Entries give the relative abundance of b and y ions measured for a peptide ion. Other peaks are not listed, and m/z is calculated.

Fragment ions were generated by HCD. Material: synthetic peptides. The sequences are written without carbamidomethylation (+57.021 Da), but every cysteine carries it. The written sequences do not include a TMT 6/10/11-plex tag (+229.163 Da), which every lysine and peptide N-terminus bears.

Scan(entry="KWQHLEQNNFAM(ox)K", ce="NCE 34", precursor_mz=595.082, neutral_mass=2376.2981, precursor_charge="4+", ions=[(262.159,13.0,"y2++"),(294.218,3.0,"b1++"),(297.678,17.0,"y3++"),(346.880,9.0,"b4+++"),(371.212,9.0,"y4++"),(376.276,76.0,"y1"),(384.574,6.0,"b5+++"),(387.257,3.0,"b2++"),(427.589,33.0,"b6+++"),(451.287,22.0,"b3++"),(470.275,49.0,"b7+++"),(508.289,78.0,"b8+++"),(519.816,90.0,"b4++"),(523.311,96.0,"y2"),(546.304,93.0,"b9+++"),(576.358,61.0,"b5++"),(587.428,4.0,"b1"),(594.348,100.0,"y3"),(640.879,82.0,"b6++"),(704.909,37.0,"b7++"),(741.417,13.0,"y4"),(761.930,47.0,"b8++"),(773.507,2.0,"b2"),(818.952,61.0,"b9++"),(855.460,2.0,"y5"),(892.486,4.0,"b10++"),(901.566,4.0,"b3"),(1280.752,1.0,"b6")])

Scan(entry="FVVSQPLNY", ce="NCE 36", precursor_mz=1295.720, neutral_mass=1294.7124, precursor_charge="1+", ions=[(296.124,7.0,"y2"),(377.239,84.0,"b1"),(409.208,1.0,"y3"),(476.307,100.0,"b2"),(506.261,4.0,"y4"),(575.375,68.0,"b3"),(662.407,51.0,"b4"),(790.466,31.0,"b5"),(887.519,2.0,"b6"),(1000.603,3.0,"b7")])

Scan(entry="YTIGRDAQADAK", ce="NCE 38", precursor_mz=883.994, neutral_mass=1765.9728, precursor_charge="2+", ions=[(376.276,24.0,"y1"),(393.234,15.0,"b1"),(447.313,100.0,"y2"),(468.261,2.0,"b6++"),(494.281,12.0,"b2"),(562.340,7.0,"y3"),(567.809,3.0,"b8++"),(607.365,10.0,"b3"),(633.377,6.0,"y4"),(637.357,4.0,"y10++"),(660.841,28.0,"b10++"),(664.387,3.0,"b4"),(761.435,4.0,"y5"),(820.488,9.0,"b5"),(832.473,17.0,"y6"),(935.515,20.0,"b6"),(947.500,9.0,"y7"),(1160.622,4.0,"y9"),(1205.648,3.0,"b9"),(1320.675,62.0,"b10")])

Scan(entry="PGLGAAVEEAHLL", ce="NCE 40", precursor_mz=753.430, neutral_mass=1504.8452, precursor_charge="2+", ions=[(132.102,1.0,"y1"),(245.186,4.0,"y2"),(382.245,12.0,"y3"),(384.244,12.0,"b2"),(453.282,2.0,"y4"),(497.328,23.0,"b3"),(554.350,18.0,"b4"),(625.387,48.0,"b5"),(631.341,3.0,"b11++"),(696.424,100.0,"b6"),(795.493,53.0,"b7"),(924.535,51.0,"b8"),(1053.578,72.0,"b9"),(1124.615,46.0,"b10")])

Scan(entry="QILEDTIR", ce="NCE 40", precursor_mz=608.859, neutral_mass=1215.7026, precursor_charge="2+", ions=[(175.119,100.0,"y1"),(288.203,13.0,"y2"),(358.229,86.0,"b1"),(389.251,97.0,"y3"),(471.313,65.0,"b2"),(504.278,22.0,"y4"),(584.397,39.0,"b3"),(633.320,6.0,"y5"),(713.440,26.0,"b4"),(746.404,16.0,"y6"),(828.466,78.0,"b5"),(859.488,22.0,"y7"),(929.514,20.0,"b6")])

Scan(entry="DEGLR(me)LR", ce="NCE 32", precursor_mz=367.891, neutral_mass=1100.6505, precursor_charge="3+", ions=[(175.119,44.0,"y1"),(229.664,2.0,"y3++"),(286.206,3.0,"y4++"),(288.203,32.0,"y2"),(314.716,54.0,"y5++"),(345.197,56.0,"b1"),(379.238,100.0,"y6++"),(407.735,23.0,"b5++"),(474.240,26.0,"b2"),(531.261,58.0,"b3"),(644.345,11.0,"b4")])

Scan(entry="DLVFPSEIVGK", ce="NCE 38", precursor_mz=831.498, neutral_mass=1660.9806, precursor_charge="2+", ions=[(345.197,67.0,"b1"),(376.276,25.0,"y1"),(433.297,53.0,"y2"),(458.281,87.0,"b2"),(479.792,1.0,"y7++"),(532.366,32.0,"y3"),(553.326,1.0,"y8++"),(557.350,100.0,"b3"),(645.450,14.0,"y4"),(704.418,52.0,"b4"),(774.492,5.0,"y5"),(861.524,8.0,"y6"),(888.503,3.0,"b6"),(958.577,58.0,"y7"),(1017.545,9.0,"b7"),(1105.646,20.0,"y8"),(1130.630,6.0,"b8"),(1204.714,6.0,"y9"),(1229.698,3.0,"b9"),(1286.719,1.0,"b10"),(1317.798,3.0,"y10")])

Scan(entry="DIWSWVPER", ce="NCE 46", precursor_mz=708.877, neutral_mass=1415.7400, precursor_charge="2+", ions=[(175.119,61.0,"y1"),(304.162,4.0,"y2"),(345.197,100.0,"b1"),(387.201,7.0,"y6++"),(401.214,31.0,"y3"),(458.281,45.0,"b2"),(500.283,7.0,"y4"),(644.361,30.0,"b3"),(686.362,5.0,"y5"),(731.393,40.0,"b4"),(773.394,6.0,"y6"),(917.472,3.0,"b5"),(959.473,4.0,"y7"),(1072.557,10.0,"y8")])

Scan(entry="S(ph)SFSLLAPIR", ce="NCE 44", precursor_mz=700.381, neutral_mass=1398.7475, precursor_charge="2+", ions=[(175.119,100.0,"y1"),(288.203,3.0,"y2"),(385.256,26.0,"y3"),(397.169,10.0,"b1"),(456.293,18.0,"y4"),(569.377,13.0,"y5"),(631.269,3.0,"b3"),(682.461,7.0,"y6"),(769.493,13.0,"y7"),(831.385,5.0,"b5"),(916.561,7.0,"y8"),(944.469,3.0,"b6"),(1003.594,10.0,"y9"),(1015.506,2.0,"b7")])

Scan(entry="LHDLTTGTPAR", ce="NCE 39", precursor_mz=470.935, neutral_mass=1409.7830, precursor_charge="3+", ions=[(172.108,3.0,"y3++"),(175.119,16.0,"y1"),(240.660,55.0,"b2++"),(246.156,2.0,"y2"),(298.174,100.0,"b3++"),(343.209,18.0,"y3"),(343.254,29.0,"b1"),(354.716,7.0,"b4++"),(405.240,1.0,"b5++"),(444.257,5.0,"y4"),(466.246,1.0,"y9++"),(480.313,21.0,"b2"),(484.274,2.0,"b7++"),(501.278,29.0,"y5"),(595.340,58.0,"b3"),(602.326,32.0,"y6"),(703.373,23.0,"y7"),(708.424,4.0,"b4"),(816.457,3.0,"y8"),(931.484,1.0,"y9")])

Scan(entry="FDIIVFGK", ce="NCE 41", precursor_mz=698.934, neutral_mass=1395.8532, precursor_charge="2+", ions=[(376.276,31.0,"y1"),(377.239,11.0,"b1"),(433.297,31.0,"y2"),(492.266,100.0,"b2"),(580.366,40.0,"y3"),(605.350,49.0,"b3"),(679.434,32.0,"y4"),(718.434,41.0,"b4"),(792.518,16.0,"y5"),(817.502,19.0,"b5"),(905.602,7.0,"y6"),(964.570,7.0,"b6"),(1020.629,6.0,"y7")])

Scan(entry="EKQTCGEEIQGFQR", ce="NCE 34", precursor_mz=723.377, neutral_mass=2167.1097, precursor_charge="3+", ions=[(175.119,49.0,"y1"),(303.178,7.0,"y2"),(358.739,15.0,"b2++"),(359.213,16.0,"b1"),(422.768,27.0,"b3++"),(450.246,3.0,"y3"),(473.292,26.0,"b4++"),(507.267,23.0,"y4"),(553.307,27.0,"b5++"),(581.818,17.0,"b6++"),(635.326,21.0,"y5"),(646.339,43.0,"b7++"),(710.861,100.0,"b8++"),(716.471,3.0,"b2"),(748.410,25.0,"y6"),(767.403,30.0,"b9++"),(831.432,21.0,"b10++"),(844.529,2.0,"b3"),(859.943,24.0,"b11++"),(877.453,14.0,"y7"),(905.459,11.0,"y13++"),(933.477,4.0,"b12++"),(945.577,2.0,"b4"),(997.506,14.0,"b13++"),(1006.495,90.0,"y8"),(1063.517,13.0,"y9"),(1223.547,7.0,"y10"),(1324.595,4.0,"y11"),(1452.654,2.0,"y12")])

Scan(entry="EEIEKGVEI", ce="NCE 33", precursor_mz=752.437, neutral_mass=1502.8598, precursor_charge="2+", ions=[(359.213,20.0,"b1"),(360.213,2.0,"y3"),(488.255,24.0,"b2"),(544.324,27.0,"b5++"),(572.834,21.0,"b6++"),(573.334,10.0,"y8++"),(601.339,11.0,"b3"),(622.369,68.0,"b7++"),(686.890,100.0,"b8++"),(730.382,21.0,"b4"),(774.492,18.0,"y5"),(903.535,9.0,"y6"),(1016.619,11.0,"y7"),(1145.661,9.0,"y8")])

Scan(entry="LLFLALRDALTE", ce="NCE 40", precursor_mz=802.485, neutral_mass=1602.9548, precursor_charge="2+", ions=[(148.060,6.0,"y1"),(249.108,15.0,"y2"),(343.254,59.0,"b1"),(456.338,36.0,"b2"),(528.860,27.0,"b7++"),(586.374,100.0,"b8++"),(603.407,45.0,"b3"),(621.892,5.0,"b9++"),(704.357,4.0,"y6"),(716.491,32.0,"b4"),(787.528,43.0,"b5"),(888.479,7.0,"y8"),(900.612,11.0,"b6"),(1001.563,6.0,"y9"),(1148.631,11.0,"y10"),(1261.715,11.0,"y11")])